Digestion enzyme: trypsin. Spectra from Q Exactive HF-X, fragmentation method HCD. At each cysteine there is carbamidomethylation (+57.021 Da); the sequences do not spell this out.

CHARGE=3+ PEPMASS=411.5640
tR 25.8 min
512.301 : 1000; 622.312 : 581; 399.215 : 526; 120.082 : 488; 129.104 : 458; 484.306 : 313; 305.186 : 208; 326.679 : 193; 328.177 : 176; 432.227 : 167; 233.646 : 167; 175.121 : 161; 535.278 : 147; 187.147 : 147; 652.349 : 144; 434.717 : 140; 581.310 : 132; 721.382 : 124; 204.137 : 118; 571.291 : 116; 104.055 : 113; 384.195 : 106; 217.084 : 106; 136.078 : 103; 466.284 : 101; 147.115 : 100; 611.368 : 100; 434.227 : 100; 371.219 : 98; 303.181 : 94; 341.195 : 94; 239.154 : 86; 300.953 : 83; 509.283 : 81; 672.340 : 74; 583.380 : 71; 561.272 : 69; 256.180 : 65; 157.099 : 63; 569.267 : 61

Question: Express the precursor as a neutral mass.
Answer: M = (m/z − 1.00728) × 3 = 1231.670 Da.

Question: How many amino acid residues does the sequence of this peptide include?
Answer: The peptide has 12 residues.

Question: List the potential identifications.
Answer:
* RNGALVSTETGK 99%

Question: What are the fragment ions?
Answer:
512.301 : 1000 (b5); 622.312 : 581 (y6); 399.215 : 526 (b4); 120.082 : 488 (?); 129.104 : 458 (y1-H2O); 484.306 : 313 (a5); 305.186 : 208 (y3); 326.679 : 193 (?); 328.177 : 176 (b3); 432.227 : 167 (?); 233.646 : 167 (?); 175.121 : 161 (?); 535.278 : 147 (y5); 187.147 : 147 (?); 652.349 : 144 (?); 434.717 : 140 (?); 581.310 : 132 (?); 721.382 : 124 (y7); 204.137 : 118 (y2); 571.291 : 116 (?); 104.055 : 113 (?); 384.195 : 106 (?); 217.084 : 106 (?); 136.078 : 103 (?); 466.284 : 101 (?); 147.115 : 100 (y1); 611.368 : 100 (b6); 434.227 : 100 (y4); 371.219 : 98 (a4); 303.181 : 94 (?); 341.195 : 94 (b7-NH3^2); 239.154 : 86 (?); 300.953 : 83 (?); 509.283 : 81 (?); 672.340 : 74 (?); 583.380 : 71 (?); 561.272 : 69 (?); 256.180 : 65 (?); 157.099 : 63 (?); 569.267 : 61 (?)